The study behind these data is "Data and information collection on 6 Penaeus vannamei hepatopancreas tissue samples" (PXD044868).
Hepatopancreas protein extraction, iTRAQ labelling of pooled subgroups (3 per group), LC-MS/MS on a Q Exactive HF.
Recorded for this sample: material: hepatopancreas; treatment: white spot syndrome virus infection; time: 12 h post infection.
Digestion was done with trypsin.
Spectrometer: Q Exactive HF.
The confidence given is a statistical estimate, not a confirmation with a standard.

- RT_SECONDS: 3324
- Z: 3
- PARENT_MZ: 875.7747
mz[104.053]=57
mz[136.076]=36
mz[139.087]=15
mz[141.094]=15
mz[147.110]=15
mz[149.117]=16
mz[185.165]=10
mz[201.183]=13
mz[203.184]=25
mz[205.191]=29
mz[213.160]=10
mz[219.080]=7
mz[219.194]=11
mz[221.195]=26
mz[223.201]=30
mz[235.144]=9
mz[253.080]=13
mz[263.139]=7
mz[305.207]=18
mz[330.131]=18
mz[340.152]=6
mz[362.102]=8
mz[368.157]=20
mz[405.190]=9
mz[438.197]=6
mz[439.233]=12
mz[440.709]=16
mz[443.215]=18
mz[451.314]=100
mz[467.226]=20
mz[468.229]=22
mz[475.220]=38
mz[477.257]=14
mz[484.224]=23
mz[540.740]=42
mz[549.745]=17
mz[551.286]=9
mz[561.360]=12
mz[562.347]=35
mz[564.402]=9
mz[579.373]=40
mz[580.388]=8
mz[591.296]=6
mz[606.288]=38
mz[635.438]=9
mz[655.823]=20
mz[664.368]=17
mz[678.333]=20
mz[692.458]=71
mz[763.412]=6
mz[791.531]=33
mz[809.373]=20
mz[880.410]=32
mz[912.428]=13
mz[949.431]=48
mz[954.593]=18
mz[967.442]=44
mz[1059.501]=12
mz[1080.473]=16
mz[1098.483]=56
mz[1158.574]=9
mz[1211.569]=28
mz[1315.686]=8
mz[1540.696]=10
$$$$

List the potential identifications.
1. (itraq8)-GDNSMASMLVDDMYVLQK(itraq8), 0.99

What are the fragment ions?
451.314: y1 +K(itraq8) | 579.373: y2 +Q | 692.458: y3 +L | 791.531: y4 +V | 954.593: y5 +Y | 1315.686: y8 +DDM | 477.257: b2 +(itraq8)-GD | 591.296: b3 +N | 678.333: b4 +S | 809.373: b5 +M | 880.410: b6 +A | 967.442: b7 +S | 1098.483: b8 +M | 1211.569: b9 +L | 1540.696: b12 +VDD | 561.360: y2-18 | 562.347: y2-17 | 949.431: b7-18 | 1080.473: b8-18 | 185.165: LV-28 internal | 213.160: LV internal | 219.080: SM internal | 235.144: YV-28 internal | 263.139: YV internal | 330.131: VDD internal | 362.102: DDM internal | 443.215: LVDD internal | 104.053: immonium M | 136.076: immonium Y

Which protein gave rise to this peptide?
MAM domain-containing protein (C7M84_021446, A0A423S9J4), residues 40 to 57.

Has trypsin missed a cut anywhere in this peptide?
Zero.

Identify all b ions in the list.
b2, b3, b4, b5, b6, b7, b8, b9 and b12.